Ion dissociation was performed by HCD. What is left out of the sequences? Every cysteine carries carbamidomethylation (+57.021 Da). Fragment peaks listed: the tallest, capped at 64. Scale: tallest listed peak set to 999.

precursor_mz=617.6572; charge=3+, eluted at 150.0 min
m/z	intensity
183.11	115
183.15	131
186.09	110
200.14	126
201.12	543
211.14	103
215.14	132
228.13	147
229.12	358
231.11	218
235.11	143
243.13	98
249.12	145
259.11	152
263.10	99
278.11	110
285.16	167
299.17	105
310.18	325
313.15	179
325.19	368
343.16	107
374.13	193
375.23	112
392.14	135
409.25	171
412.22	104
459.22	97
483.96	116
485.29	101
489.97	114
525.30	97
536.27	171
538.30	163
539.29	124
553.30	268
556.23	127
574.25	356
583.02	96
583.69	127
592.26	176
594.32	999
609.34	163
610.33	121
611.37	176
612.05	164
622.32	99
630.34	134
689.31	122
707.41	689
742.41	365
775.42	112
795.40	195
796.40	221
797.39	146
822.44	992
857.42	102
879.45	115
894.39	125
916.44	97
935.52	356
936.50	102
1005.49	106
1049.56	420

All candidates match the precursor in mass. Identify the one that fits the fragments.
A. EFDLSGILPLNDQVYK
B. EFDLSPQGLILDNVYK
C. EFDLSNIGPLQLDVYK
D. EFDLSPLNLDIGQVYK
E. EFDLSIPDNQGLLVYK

D = EFDLSPLNLDIGQVYK. Matched b and y ions per candidate: 6 for A, 6 for B, 5 for C, 12 for D and 6 for E.

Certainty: firm, 99%
Peak identities: y2 +YK (310.18), y3 +V (409.25), y5 +GQ (594.32), y6 +I (707.41), y7 +D (822.44), y8 +L (935.52), y9 +N (1049.56), y11++ +PL (630.34), b3 +EFD (392.14), b5 +LS (592.26), b6 +P (689.31), b8 +LN (916.44), b2-H2O (259.11), b3-H2O (374.13), b5-H2O (574.25), a2 (249.12), internal LS-H2O (183.11), internal PL-CO (183.15), internal GQ (186.09), internal LN-CO (200.14), internal LS (201.12), internal PL (211.14), internal LN (228.13), internal DL (229.12), internal FD-CO (235.11), internal FD (263.10), internal GQV (285.16), internal IGQ (299.17), internal PLN (325.19), internal NLD (343.16), internal SPLN (412.22), internal PLNLD (553.30)